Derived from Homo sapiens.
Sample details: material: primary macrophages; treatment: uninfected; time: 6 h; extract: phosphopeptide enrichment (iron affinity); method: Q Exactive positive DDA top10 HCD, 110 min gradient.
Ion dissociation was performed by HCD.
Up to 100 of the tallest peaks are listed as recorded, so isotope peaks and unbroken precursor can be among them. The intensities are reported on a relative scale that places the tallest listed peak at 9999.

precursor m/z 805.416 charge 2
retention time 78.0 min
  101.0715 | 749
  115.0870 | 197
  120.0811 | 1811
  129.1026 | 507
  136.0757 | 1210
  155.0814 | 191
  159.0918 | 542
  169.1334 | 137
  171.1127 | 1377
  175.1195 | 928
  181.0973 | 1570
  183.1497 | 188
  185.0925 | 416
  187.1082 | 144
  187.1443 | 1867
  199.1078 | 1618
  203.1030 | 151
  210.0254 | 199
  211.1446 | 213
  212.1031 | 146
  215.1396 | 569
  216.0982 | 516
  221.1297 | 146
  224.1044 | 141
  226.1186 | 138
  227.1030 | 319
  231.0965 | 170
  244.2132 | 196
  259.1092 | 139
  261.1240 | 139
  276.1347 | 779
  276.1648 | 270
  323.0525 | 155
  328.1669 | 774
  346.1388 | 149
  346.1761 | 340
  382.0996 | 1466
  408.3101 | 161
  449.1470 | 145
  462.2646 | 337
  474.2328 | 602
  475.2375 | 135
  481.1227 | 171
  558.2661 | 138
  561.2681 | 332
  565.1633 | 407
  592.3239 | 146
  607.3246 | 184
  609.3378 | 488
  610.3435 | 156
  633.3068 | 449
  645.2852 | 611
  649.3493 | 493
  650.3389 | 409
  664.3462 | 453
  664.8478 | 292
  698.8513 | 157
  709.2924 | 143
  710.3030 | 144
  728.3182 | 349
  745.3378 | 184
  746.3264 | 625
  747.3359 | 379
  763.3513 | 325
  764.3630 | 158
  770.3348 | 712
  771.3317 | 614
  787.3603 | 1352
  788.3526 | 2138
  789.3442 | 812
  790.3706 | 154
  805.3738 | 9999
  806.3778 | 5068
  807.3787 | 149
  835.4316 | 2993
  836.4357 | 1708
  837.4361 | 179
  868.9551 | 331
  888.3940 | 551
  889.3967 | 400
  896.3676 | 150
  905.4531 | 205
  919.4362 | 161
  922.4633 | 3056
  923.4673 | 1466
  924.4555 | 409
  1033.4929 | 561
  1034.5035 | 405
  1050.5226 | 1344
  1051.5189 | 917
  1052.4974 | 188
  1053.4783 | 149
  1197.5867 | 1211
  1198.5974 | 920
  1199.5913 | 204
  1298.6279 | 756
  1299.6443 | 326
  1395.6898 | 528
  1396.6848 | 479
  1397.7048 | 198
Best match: TLPTFQSPEFSVTR - confident
Calculated monoisotopic mass: 1608.8148 Da; Bonds covered: 10 of 13; Protein match: Sorting nexin-5 (SNX5, Q9Y5X3); Species: Homo sapiens; Neutral mass: 1608.817 Da; Residues the ladder does not order: T1-L2, P8-E9, S11-V12
Peak labels:
  101.0715 imm(Q)
  120.0811 imm(F)
  175.1195 y1
  187.1443 a2
  215.1396 b2
  276.1648 y2
  328.1669 PTF-H2O internal
  346.1761 PTF internal
  462.2646 y4
  474.2328 PTFQ internal
  475.2375 PTFQ internal 13C
  561.2681 PTFQS internal
  609.3378 y5
  610.3435 y5 13C
  835.4316 y7
  836.4357 y7 13C
  837.4361 y7 13C2
  922.4633 y8
  923.4673 y8 13C
  1033.4929 y9-NH3
  1034.5035 y9-NH3 13C
  1050.5226 y9
  1051.5189 y9 13C
  1197.5867 y10
  1198.5974 y10 13C
  1199.5913 y10 13C2
  1298.6279 y11
  1395.6898 y12
  1396.6848 y12 13C